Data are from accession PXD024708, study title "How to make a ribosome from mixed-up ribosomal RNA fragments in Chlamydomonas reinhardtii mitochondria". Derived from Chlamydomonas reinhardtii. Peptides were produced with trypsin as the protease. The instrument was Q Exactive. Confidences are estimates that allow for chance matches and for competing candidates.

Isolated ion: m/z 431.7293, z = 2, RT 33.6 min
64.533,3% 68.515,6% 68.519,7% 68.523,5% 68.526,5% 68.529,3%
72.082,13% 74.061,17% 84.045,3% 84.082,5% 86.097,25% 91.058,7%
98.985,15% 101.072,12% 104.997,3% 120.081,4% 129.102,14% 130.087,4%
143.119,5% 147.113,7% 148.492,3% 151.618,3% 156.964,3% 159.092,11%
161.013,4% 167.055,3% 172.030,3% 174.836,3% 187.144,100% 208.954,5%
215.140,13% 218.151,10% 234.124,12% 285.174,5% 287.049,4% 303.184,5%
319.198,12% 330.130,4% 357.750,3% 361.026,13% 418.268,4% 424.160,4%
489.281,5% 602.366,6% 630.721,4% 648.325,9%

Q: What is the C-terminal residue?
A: Lysine [K].

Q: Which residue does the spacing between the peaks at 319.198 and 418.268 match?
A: Observed 99.070, residue mass 99.068, matched to valine (V).

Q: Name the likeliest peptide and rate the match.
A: TLDDVTAK
Posterior probability: 98%

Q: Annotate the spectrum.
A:
a2	187.144
Imm-L/I	86.097
a1	74.061
y1-H2O	129.102
Imm-V	72.082
b2	215.140
y3	319.198
y2	218.151
y6	648.325
y1	147.113
Imm-K-NH3	84.082
internal DDV	330.130
y4	418.268
y1-NH3	130.087

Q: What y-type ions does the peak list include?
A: y1, y2, y3, y4 and y6.

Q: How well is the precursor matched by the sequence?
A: Compared with the calculated m/z (431.7295), the error amounts to -0.4 ppm.

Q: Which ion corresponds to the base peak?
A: The identity of the m/z 187.144 peak is a2: the first 2 residues (TL), charge 1+, minus CO.

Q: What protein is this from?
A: Mitochondrial chaperonin 60 (cpn60C, I2FKQ9), residues 452 to 459.